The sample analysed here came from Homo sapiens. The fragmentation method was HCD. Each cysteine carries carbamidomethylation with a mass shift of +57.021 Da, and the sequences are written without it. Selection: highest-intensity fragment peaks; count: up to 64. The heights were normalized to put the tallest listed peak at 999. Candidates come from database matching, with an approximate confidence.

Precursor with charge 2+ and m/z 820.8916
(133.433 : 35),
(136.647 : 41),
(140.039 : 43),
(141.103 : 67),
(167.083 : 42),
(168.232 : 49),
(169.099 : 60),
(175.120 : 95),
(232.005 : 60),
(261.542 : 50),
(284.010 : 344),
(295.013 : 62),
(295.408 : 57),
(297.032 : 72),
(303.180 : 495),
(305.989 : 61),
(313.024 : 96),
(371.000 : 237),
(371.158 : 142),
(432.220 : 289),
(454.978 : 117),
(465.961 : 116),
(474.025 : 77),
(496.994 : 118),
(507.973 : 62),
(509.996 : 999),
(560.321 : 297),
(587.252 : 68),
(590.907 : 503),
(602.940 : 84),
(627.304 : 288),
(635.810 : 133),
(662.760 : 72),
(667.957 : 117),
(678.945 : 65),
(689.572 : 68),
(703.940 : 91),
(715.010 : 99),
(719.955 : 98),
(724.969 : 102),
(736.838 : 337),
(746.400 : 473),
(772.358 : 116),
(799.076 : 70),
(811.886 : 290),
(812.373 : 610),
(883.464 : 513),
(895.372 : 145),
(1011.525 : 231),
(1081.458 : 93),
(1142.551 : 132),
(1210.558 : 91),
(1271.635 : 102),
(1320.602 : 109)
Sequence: PASDQMQHWKEQR
ID confidence: confident, 99%
Bonds covered: 11 of 12 | Protein match: Catalase (CAT, P04040) | Organism: Homo sapiens | Precursor neutral mass: 1639.769 Da | Order not shown by the fragments: S3-D4
Fragment assignments:
812.373	prec-NH3(2+)
883.464	y6
303.180	y2
746.400	y5
736.838	y11(2+)
560.321	y4
811.886	prec-H2O(2+)
432.220	y3
627.304	y9-NH3(2+)
1011.525	y7
895.372	b8
371.158	b4
635.810	y9(2+)
1142.551	y8
772.358	y12(2+)
1320.602	b11-H2O
175.120	y1
1081.458	b9
141.103	a2
169.099	b2